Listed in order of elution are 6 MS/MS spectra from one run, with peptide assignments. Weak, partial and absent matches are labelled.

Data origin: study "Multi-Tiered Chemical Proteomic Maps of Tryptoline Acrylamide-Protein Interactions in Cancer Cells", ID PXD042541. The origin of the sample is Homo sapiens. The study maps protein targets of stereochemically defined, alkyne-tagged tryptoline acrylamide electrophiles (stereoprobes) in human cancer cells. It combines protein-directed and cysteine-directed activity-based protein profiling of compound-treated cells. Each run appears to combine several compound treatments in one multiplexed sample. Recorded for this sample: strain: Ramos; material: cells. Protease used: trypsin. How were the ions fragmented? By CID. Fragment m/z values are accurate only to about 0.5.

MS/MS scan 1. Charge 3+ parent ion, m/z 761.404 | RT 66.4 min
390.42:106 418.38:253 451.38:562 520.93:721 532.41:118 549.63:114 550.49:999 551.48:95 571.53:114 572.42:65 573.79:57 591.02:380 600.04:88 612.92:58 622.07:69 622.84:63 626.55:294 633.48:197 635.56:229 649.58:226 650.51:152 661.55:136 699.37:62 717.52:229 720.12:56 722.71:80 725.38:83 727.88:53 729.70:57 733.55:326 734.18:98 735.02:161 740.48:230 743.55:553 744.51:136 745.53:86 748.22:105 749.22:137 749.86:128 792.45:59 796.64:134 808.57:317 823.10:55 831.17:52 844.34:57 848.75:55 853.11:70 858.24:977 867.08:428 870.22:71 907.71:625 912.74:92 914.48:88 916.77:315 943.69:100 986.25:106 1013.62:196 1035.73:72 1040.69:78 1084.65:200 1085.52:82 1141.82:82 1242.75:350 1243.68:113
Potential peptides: not identified

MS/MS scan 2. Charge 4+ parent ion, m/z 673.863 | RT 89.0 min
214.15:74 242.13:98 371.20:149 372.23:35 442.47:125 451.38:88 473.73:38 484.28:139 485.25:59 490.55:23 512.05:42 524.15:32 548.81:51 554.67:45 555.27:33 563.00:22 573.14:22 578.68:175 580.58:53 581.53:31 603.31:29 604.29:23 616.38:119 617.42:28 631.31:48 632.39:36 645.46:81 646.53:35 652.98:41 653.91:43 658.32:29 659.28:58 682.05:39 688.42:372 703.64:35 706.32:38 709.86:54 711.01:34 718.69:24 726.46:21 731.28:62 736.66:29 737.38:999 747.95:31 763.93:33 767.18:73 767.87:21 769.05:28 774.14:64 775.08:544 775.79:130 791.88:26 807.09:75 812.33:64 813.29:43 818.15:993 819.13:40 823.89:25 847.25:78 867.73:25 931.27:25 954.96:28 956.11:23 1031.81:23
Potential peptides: unknown

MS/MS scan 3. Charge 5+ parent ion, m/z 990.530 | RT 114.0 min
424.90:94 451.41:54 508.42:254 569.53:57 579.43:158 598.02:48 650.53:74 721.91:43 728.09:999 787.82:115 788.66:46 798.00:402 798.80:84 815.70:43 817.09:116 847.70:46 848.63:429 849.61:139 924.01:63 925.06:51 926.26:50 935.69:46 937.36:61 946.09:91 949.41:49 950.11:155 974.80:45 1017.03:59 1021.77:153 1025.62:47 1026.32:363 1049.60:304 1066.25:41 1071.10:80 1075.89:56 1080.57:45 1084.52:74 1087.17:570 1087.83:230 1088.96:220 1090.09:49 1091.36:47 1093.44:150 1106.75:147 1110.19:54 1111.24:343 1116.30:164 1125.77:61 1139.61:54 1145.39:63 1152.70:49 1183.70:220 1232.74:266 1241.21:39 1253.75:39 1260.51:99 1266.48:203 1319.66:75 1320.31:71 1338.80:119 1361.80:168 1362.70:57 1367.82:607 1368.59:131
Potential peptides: unknown

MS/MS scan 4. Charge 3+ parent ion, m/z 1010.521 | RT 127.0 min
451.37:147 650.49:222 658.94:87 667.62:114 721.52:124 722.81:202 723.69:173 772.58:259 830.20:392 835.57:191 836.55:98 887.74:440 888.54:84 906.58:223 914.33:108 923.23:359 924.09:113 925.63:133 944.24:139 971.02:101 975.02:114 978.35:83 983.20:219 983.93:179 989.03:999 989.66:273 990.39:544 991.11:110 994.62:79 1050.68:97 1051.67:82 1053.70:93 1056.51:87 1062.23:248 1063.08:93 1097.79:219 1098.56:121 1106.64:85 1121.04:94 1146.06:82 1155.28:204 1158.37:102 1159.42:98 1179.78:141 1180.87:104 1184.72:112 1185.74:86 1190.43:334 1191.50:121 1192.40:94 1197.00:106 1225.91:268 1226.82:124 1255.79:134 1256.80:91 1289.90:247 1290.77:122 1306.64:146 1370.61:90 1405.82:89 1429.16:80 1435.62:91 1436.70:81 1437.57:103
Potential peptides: no reliable match

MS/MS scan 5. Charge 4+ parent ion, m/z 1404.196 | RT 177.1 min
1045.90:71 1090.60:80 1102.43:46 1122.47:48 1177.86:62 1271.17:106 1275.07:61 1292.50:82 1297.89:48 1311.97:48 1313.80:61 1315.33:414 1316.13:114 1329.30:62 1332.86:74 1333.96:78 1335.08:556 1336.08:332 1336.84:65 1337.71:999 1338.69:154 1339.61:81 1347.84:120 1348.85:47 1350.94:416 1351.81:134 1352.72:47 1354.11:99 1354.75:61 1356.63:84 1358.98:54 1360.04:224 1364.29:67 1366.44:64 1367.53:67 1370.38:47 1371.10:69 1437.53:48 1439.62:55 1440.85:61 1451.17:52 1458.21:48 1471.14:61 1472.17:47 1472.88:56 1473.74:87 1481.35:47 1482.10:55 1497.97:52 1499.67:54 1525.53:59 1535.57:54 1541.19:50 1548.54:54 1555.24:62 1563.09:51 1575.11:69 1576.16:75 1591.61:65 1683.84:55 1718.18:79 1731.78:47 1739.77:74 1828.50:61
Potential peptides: no peptide assigned

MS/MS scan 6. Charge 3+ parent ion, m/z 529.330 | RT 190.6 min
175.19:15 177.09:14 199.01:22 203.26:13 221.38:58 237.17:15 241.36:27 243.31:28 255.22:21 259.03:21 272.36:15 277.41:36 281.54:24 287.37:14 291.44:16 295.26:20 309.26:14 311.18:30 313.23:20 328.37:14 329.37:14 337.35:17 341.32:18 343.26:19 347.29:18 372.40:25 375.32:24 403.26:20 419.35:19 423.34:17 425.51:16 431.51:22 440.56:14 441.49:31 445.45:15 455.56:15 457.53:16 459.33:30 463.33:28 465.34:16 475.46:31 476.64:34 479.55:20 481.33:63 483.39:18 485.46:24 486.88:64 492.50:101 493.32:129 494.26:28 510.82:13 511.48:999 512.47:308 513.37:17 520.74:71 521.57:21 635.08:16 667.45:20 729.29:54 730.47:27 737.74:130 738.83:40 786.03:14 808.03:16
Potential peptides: unknown